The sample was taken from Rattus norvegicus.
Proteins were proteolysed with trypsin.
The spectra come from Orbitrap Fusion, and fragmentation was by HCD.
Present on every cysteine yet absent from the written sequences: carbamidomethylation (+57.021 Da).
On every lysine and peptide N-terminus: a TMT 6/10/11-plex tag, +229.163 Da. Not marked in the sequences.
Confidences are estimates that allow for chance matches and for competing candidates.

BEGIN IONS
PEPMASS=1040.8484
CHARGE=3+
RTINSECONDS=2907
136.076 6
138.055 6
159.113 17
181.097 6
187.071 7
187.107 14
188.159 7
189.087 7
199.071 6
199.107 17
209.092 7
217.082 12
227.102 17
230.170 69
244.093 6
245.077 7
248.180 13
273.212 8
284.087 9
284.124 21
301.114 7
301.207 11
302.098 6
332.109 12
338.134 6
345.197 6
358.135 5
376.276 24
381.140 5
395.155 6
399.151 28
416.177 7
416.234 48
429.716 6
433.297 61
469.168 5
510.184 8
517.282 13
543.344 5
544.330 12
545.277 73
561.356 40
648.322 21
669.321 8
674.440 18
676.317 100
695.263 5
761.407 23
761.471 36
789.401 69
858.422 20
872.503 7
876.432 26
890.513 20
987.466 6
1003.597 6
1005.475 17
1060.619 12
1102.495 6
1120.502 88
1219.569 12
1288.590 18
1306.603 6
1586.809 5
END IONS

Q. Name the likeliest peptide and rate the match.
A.
* ADEMLSEDVSVEPEGDQGLESLQGK, probability 0.99

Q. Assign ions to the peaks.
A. 376.276 -> y1 +K, 433.297 -> y2 +G, 561.356 -> y3 +Q, 674.440 -> y4 +L, 761.471 -> y5 +S, 890.513 -> y6 +E, 1003.597 -> y7 +L, 1060.619 -> y8 +G, 1586.809 -> y13, 301.207 -> b1 +A, 416.234 -> b2 +D, 545.277 -> b3 +E, 676.317 -> b4 +M, 789.401 -> b5 +L, 876.432 -> b6 +S, 1005.475 -> b7 +E, 1120.502 -> b8 +D, 1219.569 -> b9 +V, 1306.603 -> b10 +S, 543.344 -> y3-H2O, 544.330 -> y3-NH3, 872.503 -> y6-H2O, 987.466 -> b7-H2O, 1102.495 -> b8-H2O, 1288.590 -> b10-H2O, 273.212 -> a1, 517.282 -> a3, 648.322 -> a4, 761.407 -> a5, 159.113 -> int. VS-CO, 187.071 -> int. EG, 187.107 -> int. VS, 189.087 -> int. SE-CO, 199.071 -> int. SE-H2O, 199.107 -> int. EP-CO, 209.092 -> int. EP-H2O, 217.082 -> int. SE, 227.102 -> int. EP, 244.093 -> int. DQ, 245.077 -> int. DE, 284.087 -> int. EGD-H2O, 284.124 -> int. PEG, 301.114 -> int. GDQ, 302.098 -> int. EGD, 332.109 -> int. SED, 358.135 -> int. GDQG, 399.151 -> int. PEGD, 230.170 -> tag ion

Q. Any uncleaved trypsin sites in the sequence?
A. No, none.